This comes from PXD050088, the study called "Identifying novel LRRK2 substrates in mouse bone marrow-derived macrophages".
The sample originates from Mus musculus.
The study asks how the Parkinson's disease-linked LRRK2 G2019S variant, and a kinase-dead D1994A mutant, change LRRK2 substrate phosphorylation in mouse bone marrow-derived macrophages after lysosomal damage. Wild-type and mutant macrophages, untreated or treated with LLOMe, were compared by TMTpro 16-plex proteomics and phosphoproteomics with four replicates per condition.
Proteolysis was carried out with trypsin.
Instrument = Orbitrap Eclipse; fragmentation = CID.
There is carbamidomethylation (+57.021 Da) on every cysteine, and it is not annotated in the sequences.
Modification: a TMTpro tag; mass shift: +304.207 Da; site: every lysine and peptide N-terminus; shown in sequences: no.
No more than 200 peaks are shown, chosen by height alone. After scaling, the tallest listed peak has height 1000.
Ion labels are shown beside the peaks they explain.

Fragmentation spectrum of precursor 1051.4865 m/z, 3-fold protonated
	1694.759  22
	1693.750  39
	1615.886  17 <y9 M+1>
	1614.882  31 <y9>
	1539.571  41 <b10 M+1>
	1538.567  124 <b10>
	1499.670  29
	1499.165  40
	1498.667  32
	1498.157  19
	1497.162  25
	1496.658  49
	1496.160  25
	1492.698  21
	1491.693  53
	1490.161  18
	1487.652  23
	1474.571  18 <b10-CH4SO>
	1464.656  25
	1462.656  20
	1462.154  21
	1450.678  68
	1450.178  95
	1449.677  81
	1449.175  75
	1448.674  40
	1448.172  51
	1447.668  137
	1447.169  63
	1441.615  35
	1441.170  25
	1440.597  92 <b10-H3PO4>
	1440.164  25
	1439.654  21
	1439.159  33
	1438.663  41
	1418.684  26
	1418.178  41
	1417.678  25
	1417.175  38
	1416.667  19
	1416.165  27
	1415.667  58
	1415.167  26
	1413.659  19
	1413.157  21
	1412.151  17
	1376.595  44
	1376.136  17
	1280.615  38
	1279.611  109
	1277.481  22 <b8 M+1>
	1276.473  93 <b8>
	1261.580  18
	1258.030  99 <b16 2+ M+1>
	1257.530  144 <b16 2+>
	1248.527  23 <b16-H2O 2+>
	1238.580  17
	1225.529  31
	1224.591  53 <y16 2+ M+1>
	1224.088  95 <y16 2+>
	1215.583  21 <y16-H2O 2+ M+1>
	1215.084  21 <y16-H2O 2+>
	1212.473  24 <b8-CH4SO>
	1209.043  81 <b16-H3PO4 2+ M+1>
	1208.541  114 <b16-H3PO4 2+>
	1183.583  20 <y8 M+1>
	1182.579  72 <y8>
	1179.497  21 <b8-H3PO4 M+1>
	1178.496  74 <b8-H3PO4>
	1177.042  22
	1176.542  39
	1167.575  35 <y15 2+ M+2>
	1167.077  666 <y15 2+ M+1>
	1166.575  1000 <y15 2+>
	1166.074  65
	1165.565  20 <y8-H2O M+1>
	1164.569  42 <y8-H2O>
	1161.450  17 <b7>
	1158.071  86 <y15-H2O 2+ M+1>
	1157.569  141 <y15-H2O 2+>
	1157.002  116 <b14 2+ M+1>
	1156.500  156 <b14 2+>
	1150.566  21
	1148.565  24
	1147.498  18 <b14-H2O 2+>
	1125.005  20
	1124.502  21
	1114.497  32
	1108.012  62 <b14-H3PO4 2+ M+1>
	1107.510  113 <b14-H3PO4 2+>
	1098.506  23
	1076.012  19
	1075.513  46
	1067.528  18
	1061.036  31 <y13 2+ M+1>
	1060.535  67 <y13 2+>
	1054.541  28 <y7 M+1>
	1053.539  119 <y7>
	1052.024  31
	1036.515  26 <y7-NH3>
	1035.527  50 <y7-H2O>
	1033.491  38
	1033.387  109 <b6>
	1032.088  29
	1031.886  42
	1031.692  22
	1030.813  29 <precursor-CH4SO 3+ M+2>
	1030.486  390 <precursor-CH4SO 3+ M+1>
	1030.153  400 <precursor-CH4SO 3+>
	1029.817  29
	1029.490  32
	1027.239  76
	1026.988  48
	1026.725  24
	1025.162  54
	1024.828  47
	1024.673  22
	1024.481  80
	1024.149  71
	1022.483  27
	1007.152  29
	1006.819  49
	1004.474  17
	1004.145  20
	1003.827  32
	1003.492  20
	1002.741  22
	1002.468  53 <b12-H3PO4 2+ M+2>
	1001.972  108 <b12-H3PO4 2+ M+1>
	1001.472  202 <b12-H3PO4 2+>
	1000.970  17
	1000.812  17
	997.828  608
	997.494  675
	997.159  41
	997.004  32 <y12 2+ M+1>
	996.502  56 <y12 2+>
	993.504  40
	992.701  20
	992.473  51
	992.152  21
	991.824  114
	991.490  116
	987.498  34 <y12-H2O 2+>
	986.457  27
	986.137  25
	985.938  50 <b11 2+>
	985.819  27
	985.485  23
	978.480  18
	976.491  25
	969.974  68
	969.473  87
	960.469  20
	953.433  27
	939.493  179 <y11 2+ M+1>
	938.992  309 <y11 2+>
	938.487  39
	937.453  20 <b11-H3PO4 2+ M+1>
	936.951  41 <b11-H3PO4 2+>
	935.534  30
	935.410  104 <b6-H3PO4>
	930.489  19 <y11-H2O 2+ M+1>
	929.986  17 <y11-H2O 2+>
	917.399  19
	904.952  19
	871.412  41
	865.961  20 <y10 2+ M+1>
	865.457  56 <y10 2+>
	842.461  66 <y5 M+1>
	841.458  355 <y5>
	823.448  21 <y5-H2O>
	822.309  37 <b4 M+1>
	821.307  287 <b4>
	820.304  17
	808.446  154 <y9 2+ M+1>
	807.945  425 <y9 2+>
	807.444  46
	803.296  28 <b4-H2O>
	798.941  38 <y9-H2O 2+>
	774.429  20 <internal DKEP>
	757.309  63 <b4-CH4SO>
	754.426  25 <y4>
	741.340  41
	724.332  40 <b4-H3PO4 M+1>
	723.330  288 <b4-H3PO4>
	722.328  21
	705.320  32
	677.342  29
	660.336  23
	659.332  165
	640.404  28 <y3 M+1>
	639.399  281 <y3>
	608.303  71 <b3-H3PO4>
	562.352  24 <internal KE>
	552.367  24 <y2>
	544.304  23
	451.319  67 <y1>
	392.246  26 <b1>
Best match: SM[Oxidation]S[Phospho]DPDQDFDKEPDSDSTK, probability 90%; S[Phospho]M[Oxidation]SDPDQDFDKEPDSDSTK, probability 5%
PTMs: oxidation on M2 and phosphorylation on S3; Theoretical neutral mass: 3151.4362 Da; Intensity explained: 61%; Protein: Serine/threonine-protein kinase MRCK beta (Cdc42bpb, Q7TT50); Species: Mus musculus; Order not fixed by the main ion series: M2-S3, P5-D6, P13-D14